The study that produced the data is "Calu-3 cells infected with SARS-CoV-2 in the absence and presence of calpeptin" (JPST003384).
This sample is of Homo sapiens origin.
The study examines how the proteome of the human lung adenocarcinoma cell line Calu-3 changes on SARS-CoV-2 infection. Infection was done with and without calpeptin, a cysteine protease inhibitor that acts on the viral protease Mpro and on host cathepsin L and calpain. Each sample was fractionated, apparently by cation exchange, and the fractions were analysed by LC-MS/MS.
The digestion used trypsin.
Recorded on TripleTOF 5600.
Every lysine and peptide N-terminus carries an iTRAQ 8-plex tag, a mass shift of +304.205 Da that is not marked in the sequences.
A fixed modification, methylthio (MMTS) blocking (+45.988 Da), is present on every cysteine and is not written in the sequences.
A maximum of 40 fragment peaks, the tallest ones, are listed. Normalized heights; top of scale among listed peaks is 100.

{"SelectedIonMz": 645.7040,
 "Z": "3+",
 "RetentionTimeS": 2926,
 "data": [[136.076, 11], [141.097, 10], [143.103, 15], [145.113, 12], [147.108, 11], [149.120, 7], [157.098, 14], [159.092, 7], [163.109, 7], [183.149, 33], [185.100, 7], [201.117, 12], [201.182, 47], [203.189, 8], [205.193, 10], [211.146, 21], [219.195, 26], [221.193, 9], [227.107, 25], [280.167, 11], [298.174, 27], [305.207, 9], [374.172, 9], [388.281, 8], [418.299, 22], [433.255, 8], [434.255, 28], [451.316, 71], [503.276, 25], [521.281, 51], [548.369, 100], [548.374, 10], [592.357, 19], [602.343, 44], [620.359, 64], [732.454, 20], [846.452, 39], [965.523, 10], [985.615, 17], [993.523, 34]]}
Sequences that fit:
#1 ESVPEFPLSPPK - 99%
Modifications: only the fixed ones | Elemental formula: C76[13C]14H143N19[15N]2O25 | Cleavages seen: 8 of 11 | Protein: Stathmin (STMN1, P16949) | Species: Homo sapiens | Residues the ladder does not order: P4-E5, P7-L8, S9-P10
Peak assignments: 451.316: y1, 548.369: y2, 732.454: y4, 434.255: b1, 521.281: b2, 620.359: b3, 846.452: b5, 993.523: b6, 503.276: b2-H2O, 602.343: b3-H2O, 592.357: a3, 965.523: a6, 183.149: PL-CO internal, 211.146: PL internal, 280.167: PLS-H2O internal, 298.174: PLS internal, 374.172: PEF internal